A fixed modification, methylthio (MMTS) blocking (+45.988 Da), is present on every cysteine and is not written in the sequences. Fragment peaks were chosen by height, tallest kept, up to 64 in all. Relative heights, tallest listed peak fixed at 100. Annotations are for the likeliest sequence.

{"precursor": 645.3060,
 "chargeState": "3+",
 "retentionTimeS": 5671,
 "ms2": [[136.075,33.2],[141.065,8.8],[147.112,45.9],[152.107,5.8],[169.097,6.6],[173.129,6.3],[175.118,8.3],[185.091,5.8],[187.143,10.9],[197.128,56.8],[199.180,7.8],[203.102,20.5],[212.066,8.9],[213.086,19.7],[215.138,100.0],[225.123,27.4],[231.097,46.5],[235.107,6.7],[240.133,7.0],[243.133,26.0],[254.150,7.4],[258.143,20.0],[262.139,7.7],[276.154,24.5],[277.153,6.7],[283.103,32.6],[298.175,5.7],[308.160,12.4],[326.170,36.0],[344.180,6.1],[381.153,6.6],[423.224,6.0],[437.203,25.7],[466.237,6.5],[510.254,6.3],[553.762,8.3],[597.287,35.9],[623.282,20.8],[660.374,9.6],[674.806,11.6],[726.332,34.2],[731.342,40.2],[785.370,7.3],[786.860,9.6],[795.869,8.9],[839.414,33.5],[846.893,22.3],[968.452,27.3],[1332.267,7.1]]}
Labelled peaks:
y1	147.11
y2	276.15
y3	423.22
y4	510.25
y5	597.29
y6	726.33
y7	839.41
y8	968.45
y11²⁺	674.81
y12²⁺	731.34
y13²⁺	795.87
b2	243.13
b3	344.18
y2-H2O	258.14
y13-H2O²⁺	786.86
b2-H2O	225.12
b3-H2O	326.17
a2	215.14
TE-CO internal	203.10
TE-H2O internal	213.09
TE internal	231.10
SF internal	235.11
ENH internal	381.15
Hits:
* ELTEIENHEIESSFEK: 99%
Precursor error: +0.5 ppm
Bond coverage: 12 of 15
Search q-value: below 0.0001
Protein: General amino acid permease AGP2 (AGP2, P38090)
Protein positions: 574-589
Taxon: Saccharomyces cerevisiae
Residues the ladder does not order: E1-L2, E6-H8

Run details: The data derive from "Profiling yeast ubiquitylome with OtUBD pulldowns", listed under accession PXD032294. The sample analysed here came from Saccharomyces cerevisiae. Sample conditions: material: whole cell lysate, affinity pulldown eluate; medium: YPD; time: mid-exponential phase. The proteins underwent trypsin digestion. Spectra were acquired on Q Exactive.